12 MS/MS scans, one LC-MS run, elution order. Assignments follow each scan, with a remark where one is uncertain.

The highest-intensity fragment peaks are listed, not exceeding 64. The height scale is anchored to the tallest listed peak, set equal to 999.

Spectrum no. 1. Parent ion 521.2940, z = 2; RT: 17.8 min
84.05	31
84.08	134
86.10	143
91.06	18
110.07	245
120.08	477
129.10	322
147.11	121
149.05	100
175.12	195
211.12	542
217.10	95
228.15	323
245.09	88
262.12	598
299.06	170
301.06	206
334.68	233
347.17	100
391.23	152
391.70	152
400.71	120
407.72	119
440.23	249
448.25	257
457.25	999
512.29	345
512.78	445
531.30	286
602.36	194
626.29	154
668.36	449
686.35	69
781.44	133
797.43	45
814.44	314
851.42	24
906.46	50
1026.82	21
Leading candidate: ARPDADRLK 98%
Taxon: Mus musculus
Explained peaks: 84.08 [K-NH3 immonium], 86.10 [L/I immonium], 129.10 [y1-H2O], 147.11 [y1], 211.12 [b2-NH3], 228.15 [b2], 391.70 [b7^2], 407.72 [y7^2], 440.23 [b4], 448.25 [b8^2], 512.29 [precursor-H2O^2], 512.78 [precursor-NH3^2], 602.36 [y5], 626.29 [b6], 797.43 [y7-NH3], 814.44 [y7]

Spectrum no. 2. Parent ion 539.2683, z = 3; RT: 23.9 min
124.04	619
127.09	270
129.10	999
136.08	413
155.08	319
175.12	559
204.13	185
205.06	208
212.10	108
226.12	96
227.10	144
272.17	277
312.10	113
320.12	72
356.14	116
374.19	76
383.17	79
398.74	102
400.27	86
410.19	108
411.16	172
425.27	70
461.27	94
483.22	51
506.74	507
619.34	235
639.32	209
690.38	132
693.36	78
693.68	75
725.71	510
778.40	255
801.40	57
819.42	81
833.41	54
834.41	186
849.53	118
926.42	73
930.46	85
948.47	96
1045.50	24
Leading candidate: KENQAPEEAGTSGLGK 90%
Taxon: Mus musculus
Explained peaks: 129.10 [y1-H2O], 204.13 [y2], 461.27 [y5], 483.22 [b4-NH3], 619.34 [y7], 690.38 [y8], 819.42 [y9], 926.42 [b8], 930.46 [y10-H2O], 948.47 [y10]

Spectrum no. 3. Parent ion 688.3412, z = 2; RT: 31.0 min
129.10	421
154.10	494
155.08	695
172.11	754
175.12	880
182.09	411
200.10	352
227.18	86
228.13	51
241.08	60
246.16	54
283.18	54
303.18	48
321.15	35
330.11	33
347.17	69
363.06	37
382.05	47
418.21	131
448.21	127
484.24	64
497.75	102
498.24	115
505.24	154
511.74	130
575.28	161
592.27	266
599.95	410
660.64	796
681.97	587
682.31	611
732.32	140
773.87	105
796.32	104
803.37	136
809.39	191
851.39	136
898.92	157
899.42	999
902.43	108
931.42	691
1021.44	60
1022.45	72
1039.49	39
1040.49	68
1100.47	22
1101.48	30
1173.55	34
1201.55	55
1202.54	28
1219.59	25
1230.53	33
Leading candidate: KFRFDYTNER 90%
Taxon: Mus musculus
Explained peaks: 175.12 [y1], 418.21 [y3], 592.27 [b9-H2O^2], 682.31 [y5], 1201.55 [b9]

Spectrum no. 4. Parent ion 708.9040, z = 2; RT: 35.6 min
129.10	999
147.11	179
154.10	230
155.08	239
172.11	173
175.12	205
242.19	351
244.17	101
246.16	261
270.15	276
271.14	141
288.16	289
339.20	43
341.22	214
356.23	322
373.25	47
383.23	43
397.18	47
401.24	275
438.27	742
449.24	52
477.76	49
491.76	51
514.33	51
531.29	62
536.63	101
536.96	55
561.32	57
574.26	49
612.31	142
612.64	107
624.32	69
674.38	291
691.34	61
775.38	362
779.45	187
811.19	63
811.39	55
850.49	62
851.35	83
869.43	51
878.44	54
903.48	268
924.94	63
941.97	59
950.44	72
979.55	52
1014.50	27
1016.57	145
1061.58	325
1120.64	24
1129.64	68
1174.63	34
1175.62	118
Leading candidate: LKNPNAPMLPPPK 99%
Taxon: Mus musculus
Explained peaks: 129.10 [y1-H2O], 147.11 [y1], 242.19 [b2], 244.17 [y2], 339.20 [b3-NH3], 341.22 [y3], 356.23 [b3], 397.18 [NPNA internal], 438.27 [y4], 531.29 [y10^2], 624.32 [PNAPML internal], 779.45 [y7], 850.49 [y8], 979.55 [b9], 1061.58 [y10], 1175.62 [y11]

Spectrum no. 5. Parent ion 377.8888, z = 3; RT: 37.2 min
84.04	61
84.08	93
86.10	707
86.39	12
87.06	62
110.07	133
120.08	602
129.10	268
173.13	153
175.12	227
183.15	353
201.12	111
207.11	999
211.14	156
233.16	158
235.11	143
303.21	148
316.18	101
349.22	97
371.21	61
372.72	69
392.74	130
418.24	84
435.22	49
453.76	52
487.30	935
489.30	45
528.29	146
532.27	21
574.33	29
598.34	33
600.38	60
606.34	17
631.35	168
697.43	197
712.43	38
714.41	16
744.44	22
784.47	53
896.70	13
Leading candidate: SFISPIPSKR 99%
Taxon: Mus musculus
Explained peaks: 84.08 [K-NH3 immonium], 86.10 [L/I immonium], 120.08 [F immonium], 173.13 [IS-CO internal], 175.12 [y1], 183.15 [PI-CO internal], 201.12 [IS internal], 207.11 [a2], 211.14 [PI internal], 235.11 [b2], 303.21 [y2], 349.22 [y6^2], 392.74 [y7^2], 435.22 [b4], 487.30 [y4], 532.27 [b5], 600.38 [y5], 697.43 [y6], 784.47 [y7]

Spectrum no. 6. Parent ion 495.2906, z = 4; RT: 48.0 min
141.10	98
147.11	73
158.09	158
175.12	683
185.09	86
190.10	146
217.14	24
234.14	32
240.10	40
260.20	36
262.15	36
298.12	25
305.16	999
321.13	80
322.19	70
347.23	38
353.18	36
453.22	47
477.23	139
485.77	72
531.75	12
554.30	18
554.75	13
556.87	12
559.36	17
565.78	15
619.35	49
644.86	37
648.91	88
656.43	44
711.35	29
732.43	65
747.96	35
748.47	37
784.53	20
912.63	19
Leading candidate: APPSMPTPSSLKKPLVLSK 90%
Taxon: Mus musculus
Explained peaks: 141.10 [a2], 147.11 [y1], 234.14 [y2], 347.23 [y3], 353.18 [b4], 648.91 [y12^2], 656.43 [y6], 747.96 [y14^2], 748.47 [y14^2 13C], 784.53 [y7], 912.63 [y8]

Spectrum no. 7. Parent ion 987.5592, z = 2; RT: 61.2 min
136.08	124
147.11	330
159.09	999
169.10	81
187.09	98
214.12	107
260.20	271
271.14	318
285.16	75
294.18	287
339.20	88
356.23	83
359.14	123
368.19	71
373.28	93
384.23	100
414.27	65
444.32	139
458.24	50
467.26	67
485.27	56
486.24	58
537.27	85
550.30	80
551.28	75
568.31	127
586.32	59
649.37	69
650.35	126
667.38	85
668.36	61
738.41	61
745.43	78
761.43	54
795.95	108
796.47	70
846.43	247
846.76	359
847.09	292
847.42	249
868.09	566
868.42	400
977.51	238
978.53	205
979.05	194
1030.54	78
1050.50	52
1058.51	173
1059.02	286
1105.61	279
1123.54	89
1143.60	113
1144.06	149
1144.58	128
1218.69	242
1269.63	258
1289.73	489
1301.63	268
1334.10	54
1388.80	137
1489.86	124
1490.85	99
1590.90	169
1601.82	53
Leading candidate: VNGLTTVALKDTSTEALLK 99%
Taxon: Mus musculus
Explained peaks: 147.11 [y1], 214.12 [b2], 260.20 [y2], 271.14 [b3], 285.16 [NGL internal], 356.23 [a4], 373.28 [y3], 384.23 [b4], 444.32 [y4], 467.26 [b5-H2O], 485.27 [b5], 568.31 [b6-H2O], 586.32 [b6], 667.38 [b7-H2O], 668.36 [b7-NH3], 738.41 [b8-H2O], 745.43 [y14^2], 795.95 [y15^2], 977.51 [y9], 979.05 [precursor-NH3^2], 1105.61 [y10], 1218.69 [y11], 1289.73 [y12], 1388.80 [y13], 1489.86 [y14], 1590.90 [y15]

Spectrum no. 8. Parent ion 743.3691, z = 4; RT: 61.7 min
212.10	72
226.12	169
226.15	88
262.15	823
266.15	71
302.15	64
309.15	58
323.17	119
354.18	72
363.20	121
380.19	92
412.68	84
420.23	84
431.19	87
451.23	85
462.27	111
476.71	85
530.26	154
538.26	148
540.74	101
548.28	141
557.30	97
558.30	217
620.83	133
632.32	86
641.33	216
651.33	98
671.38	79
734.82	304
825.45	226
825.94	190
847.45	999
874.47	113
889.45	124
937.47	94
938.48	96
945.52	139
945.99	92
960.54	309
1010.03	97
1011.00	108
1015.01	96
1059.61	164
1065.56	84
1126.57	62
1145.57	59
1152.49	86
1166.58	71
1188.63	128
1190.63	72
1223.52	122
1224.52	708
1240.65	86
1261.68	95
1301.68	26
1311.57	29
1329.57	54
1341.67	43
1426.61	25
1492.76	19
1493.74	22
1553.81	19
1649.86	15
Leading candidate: REHASNEQQLDAVNEAIKAYEGQIEK 90%
Taxon: Mus musculus
Explained peaks: 412.68 [b7^2], 476.71 [b8^2], 540.74 [b9^2], 889.45 [y16^2], 937.47 [y8], 945.99 [y17^2], 1065.56 [y9], 1492.76 [y13]

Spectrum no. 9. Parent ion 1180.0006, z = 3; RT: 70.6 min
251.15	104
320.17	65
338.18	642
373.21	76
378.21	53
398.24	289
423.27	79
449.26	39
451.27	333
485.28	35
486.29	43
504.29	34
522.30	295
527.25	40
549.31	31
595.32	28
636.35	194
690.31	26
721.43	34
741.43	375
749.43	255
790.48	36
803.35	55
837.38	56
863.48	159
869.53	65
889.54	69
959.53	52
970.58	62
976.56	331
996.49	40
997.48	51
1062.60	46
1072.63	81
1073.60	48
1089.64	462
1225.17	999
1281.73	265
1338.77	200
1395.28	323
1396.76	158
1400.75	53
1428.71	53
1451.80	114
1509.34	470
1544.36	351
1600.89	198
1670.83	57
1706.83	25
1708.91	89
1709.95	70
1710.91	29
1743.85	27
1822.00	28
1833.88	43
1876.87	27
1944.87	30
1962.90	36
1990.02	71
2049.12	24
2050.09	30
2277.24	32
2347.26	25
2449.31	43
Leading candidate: TVHLANLNLLPQGAQATSELRQVLTKPQQQIK 90%
Explained peaks: 251.15 [HL internal], 320.17 [b3-H2O], 338.18 [b3], 423.27 [a4], 451.27 [b4], 504.29 [b5-H2O], 522.30 [b5], 595.32 [PQQQI internal], 636.35 [b6], 721.43 [a7], 741.43 [y6], 749.43 [b7], 790.48 [y13^2], 863.48 [b8], 869.53 [y7], 889.54 [y15-H2O^2], 959.53 [b9-NH3], 970.58 [y8], 976.56 [b9], 1072.63 [b10-NH3], 1089.64 [b10], 1225.17 [y22^2], 1281.73 [y23^2], 1395.28 [y25^2], 1451.80 [y26^2], 1544.36 [y28^2], 1600.89 [y29^2], 1709.95 [y31-H2O^2], 2449.31 [y22]

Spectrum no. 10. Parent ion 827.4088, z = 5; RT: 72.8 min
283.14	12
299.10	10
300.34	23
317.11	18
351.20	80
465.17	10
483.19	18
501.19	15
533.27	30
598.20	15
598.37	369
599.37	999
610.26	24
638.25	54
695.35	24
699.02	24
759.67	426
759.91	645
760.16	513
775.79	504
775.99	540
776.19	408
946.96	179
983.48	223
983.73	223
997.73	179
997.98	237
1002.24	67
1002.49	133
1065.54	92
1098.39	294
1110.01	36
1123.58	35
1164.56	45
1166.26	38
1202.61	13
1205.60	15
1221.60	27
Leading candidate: GSDGPSHESEDFPRPLVTLPGRQPQQRPWWTGWFGK 60%
Explained peaks: 299.10 [b4-H2O], 317.11 [b4], 351.20 [y3], 483.19 [b6-H2O], 501.19 [b6], 610.26 [a7], 638.25 [b7], 695.35 [y6], 1002.49 [b19-H2O^2], 1098.39 [b11], 1164.56 [y9], 1221.60 [b23-H2O^2]

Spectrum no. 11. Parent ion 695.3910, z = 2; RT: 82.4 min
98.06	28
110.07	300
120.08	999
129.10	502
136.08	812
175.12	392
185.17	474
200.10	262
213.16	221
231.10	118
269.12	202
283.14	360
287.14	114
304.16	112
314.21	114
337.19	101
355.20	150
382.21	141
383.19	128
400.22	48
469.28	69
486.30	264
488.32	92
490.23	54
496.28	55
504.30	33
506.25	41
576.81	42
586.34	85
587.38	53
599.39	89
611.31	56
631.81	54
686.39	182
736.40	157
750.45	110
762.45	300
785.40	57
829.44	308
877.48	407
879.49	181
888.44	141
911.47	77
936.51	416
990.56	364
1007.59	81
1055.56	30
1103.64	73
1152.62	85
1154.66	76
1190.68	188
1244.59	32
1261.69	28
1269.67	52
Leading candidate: QASIIDYLPTLR 99%
Taxon: Mus musculus
Explained peaks: 136.08 [Y immonium], 175.12 [y1], 200.10 [b2], 269.12 [b3-H2O], 287.14 [b3], 314.21 [SII internal], 382.21 [b4-H2O], 383.19 [b4-NH3], 400.22 [b4], 469.28 [y4-NH3], 486.30 [y4], 496.28 [b5-NH3], 599.39 [y5], 686.39 [precursor-H2O^2], 762.45 [y6], 877.48 [y7], 990.56 [y8], 1103.64 [y9], 1190.68 [y10]
Another precursor seems to contribute: FYTEEFDFKEYVISIR (3+), giving 488.32 [y4], 587.38 [y5], 750.45 [y6], 879.49 [y7], 1007.59 [y8], 1154.66 [y9]

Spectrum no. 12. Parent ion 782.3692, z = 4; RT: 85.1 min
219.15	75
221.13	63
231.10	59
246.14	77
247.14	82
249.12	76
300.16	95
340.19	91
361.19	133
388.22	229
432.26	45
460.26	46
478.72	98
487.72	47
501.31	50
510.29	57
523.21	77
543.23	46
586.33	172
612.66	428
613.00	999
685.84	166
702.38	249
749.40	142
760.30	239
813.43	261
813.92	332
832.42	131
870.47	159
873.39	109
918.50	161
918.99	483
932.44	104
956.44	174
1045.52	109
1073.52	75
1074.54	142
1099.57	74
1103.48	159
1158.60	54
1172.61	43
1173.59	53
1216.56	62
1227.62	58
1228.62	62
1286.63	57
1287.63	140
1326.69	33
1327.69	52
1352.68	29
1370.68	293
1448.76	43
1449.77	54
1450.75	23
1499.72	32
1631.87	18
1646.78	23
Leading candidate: HFTMNELTELYTFEPDLLDDPNSEKK 90%
Taxon: Mus musculus
Explained peaks: 478.72 [b8-H2O^2], 487.72 [b8^2], 543.23 [b9-H2O^2], 685.84 [y12^2], 702.38 [y6], 760.30 [b6], 873.39 [b7], 932.44 [y8], 956.44 [b8-H2O], 1045.52 [y9], 1103.48 [b9], 1158.60 [y10], 1216.56 [b10], 1352.68 [y12-H2O], 1370.68 [y12], 1499.72 [y13], 1646.78 [y14]

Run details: Source organism: Mus musculus. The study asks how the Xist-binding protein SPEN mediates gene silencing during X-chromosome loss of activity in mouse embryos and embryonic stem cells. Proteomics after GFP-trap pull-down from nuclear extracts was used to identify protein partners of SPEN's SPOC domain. Experimental condition: material: nuclear extract; extract: GFP-trap immunoprecipitate. The protease used was trypsin. Setup: Q Exactive HF-X, HCD.